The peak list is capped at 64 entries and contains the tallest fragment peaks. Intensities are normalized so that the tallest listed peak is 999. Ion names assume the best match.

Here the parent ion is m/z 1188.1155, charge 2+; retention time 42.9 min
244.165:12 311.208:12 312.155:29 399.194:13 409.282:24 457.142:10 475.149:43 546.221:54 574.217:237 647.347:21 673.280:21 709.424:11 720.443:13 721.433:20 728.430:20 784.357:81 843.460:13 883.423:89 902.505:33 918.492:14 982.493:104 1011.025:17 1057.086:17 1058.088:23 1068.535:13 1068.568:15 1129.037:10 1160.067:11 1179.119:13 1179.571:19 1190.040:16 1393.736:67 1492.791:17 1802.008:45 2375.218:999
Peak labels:
ion	m/z
y2 +PK	244.165
y7	728.430
y10 +NPE	1068.568
y13 +PEV	1393.736
y14 +V	1492.791
y17 +PLV	1802.008
y20^2 +PDV	1057.086
b4	475.149
b5 +V	574.217
b7 +PL	784.357
b8 +V	883.423
b9 +V	982.493
b4-H2O	457.142
b9-CH4SO	918.492
a5	546.221
parent	2375.218
PDV internal	312.155
VPLV internal	409.282
Matches:
1. M(ox)DPDVPLVVPEVNPEAVNSLPK - tentative
2. M(ox)DPDVPLVVPEVNPEAVNSIPK - tentative
These differ only by I and L, which have the same mass.
Neutral mass: 2374.216 Da

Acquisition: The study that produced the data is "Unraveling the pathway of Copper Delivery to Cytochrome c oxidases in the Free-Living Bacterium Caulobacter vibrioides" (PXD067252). The material is from Caulobacter vibrioides NA1000. The protein sample was treated with trypsin for digestion. Measurements were performed with timsTOF Pro as the instrument.